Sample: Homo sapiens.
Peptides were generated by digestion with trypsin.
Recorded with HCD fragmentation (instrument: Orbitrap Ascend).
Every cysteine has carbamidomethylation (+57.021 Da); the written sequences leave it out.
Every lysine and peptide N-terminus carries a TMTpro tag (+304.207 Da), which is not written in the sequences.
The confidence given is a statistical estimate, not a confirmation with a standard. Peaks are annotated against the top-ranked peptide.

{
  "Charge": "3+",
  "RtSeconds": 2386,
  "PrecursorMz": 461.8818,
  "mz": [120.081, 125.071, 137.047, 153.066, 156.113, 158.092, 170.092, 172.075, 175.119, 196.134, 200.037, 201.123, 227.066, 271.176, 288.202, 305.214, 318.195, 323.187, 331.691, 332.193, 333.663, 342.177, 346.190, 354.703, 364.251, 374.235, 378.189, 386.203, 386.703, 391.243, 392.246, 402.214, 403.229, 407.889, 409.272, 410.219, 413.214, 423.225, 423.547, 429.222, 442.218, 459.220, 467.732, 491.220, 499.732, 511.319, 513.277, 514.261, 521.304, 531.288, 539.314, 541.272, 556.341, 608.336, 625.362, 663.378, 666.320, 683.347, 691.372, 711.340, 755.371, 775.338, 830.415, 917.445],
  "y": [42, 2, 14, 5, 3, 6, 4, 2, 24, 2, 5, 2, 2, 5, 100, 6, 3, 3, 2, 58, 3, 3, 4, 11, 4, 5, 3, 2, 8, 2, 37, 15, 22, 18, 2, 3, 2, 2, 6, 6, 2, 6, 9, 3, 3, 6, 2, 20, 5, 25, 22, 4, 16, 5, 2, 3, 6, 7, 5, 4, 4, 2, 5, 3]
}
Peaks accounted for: [(175.119, "y1+"), (288.202, "y2+"), (403.229, "y3+"), (531.288, "y4+"), (392.246, "b1+"), (539.314, "b2+"), (158.092, "y1-NH3+"), (271.176, "y2-NH3+"), (386.203, "y3-NH3+"), (513.277, "y4-H2O+"), (514.261, "y4-NH3+"), (521.304, "b2-H2O+"), (608.336, "b3-H3PO4+"), (755.371, "b4-H3PO4+"), (364.251, "a1+"), (511.319, "a2+"), (429.222, "precursor-H3PO4+++"), (120.081, "F immonium"), (305.214, "whole tag")]
Proposed peptides: {"SFS[Phospho]M[Oxidation]QDLR": 0.99}
Elemental formula: C49[13C]7H92N13[15N]2O21PS
Monoisotopic mass: 1382.6226 Da
Error: +0.7 ppm
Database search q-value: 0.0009
From protein: Receptor expression-enhancing protein 4 (REEP4, Q9H6H4)
Position in protein: 150-157
Species: Homo sapiens
Precursor neutral mass: 1382.624 Da
Order taken from the database: S3-M4